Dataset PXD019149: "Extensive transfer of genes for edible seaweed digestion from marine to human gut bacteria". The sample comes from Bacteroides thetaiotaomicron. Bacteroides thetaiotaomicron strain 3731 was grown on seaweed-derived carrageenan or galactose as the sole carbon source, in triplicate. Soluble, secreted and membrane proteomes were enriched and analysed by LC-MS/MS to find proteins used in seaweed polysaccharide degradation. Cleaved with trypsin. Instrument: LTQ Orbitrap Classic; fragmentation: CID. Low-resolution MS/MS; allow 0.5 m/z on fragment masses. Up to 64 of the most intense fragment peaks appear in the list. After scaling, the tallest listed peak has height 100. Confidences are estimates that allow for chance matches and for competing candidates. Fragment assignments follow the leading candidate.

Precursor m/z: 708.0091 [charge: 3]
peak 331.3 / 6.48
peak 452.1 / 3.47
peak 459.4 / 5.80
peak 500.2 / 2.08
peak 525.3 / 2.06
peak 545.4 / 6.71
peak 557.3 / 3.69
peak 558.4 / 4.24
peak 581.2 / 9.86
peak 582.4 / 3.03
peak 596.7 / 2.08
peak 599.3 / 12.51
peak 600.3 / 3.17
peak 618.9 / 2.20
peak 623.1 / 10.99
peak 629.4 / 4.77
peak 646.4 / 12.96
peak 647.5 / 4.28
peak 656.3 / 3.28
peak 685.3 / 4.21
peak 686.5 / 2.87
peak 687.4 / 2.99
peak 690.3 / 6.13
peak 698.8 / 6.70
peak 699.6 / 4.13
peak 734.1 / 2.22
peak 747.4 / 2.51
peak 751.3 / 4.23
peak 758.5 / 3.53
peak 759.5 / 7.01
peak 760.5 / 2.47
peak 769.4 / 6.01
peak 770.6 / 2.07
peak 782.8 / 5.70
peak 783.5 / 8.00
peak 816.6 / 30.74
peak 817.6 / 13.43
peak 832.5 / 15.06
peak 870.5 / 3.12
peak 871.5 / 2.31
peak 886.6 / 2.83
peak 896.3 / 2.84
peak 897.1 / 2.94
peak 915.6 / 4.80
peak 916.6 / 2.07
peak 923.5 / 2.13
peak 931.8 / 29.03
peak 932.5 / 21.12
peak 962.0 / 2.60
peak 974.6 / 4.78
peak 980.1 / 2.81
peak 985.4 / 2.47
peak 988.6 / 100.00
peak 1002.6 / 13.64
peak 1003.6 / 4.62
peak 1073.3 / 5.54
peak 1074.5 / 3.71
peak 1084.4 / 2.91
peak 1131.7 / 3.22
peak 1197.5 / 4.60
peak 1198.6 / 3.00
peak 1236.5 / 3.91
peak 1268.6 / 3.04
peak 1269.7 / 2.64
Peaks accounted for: [(988.6, "b18++"), (931.8, "b17++"), (832.5, "b15++"), (1002.6, "b9"), (331.3, "y3"), (459.4, "y4"), (629.4, "y6"), (1003.6, "b9 13C"), (558.4, "y5"), (685.3, "b6"), (1236.5, "b11"), (557.3, "b5"), (758.5, "y7"), (886.6, "y8"), (525.3, "y9++")]
Call: AEEQVQDMAAYQQ[Deamidated]AVQALK (0.85); or AEEQVQDMAAYQ[Deamidated]QAVQALK (0.10)
Molecular formula: C90H144N24O33S | Monoisotopic mass: 2121.0048 Da | Matched intensity: 43% | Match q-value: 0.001 | Source protein: DUF4251 domain-containing protein (BatF92_14120, A0A0P0FC02) | Residues: 46-64 | Taxon: Bacteroides thetaiotaomicron | Measured neutral mass: 2121.005 Da | Residues whose order the peaks leave open: A1-V5, D7-A9